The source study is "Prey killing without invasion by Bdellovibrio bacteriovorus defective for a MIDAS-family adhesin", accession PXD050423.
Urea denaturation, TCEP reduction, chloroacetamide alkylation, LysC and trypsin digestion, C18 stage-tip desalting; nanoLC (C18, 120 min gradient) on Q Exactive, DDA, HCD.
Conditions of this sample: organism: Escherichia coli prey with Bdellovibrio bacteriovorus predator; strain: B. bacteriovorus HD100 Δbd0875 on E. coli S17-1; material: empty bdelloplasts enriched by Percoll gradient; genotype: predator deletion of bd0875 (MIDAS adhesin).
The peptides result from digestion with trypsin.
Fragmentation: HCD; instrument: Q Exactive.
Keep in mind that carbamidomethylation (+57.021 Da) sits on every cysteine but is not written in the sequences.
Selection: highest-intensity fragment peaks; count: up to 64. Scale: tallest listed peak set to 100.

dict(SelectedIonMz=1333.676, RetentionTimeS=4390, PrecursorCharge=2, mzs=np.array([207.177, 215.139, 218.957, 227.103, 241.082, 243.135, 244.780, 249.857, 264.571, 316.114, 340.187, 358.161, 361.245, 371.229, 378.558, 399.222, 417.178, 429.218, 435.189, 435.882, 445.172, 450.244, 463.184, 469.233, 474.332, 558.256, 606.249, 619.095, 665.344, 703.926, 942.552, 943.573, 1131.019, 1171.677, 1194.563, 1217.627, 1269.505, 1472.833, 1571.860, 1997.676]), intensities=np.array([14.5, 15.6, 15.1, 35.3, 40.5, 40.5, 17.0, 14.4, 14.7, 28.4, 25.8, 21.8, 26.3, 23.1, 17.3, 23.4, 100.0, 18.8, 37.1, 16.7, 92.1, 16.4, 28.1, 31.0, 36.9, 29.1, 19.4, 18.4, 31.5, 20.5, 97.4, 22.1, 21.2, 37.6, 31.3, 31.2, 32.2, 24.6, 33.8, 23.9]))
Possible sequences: {"EEGFIEDFKVEGDTKPELELTLK": "fairly high"}
Modified residues: none
Formula: C120H188N26O42
Calculated mass: 2665.3374 Da
Backbone bonds with an ion: 8 of 22
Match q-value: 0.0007
Measured neutral mass: 2665.337 Da
Stretches of unproven order: E1-G3, I5-K9, E11-D13, T14-K15, P16-E19, T21-K23
Annotation: y3 at 361.245 | y4 at 474.332 | y8 at 942.552 | y10 at 1171.677 | y14 at 1571.860 | b3 at 316.114 | b4 at 463.184 | b10 at 1194.563 | b2-H2O at 241.082 | b4-H2O at 445.172 | b5-H2O at 558.256 | a4 at 435.189 | internal PEL at 340.187 | internal IED at 358.161 | internal PELE at 469.233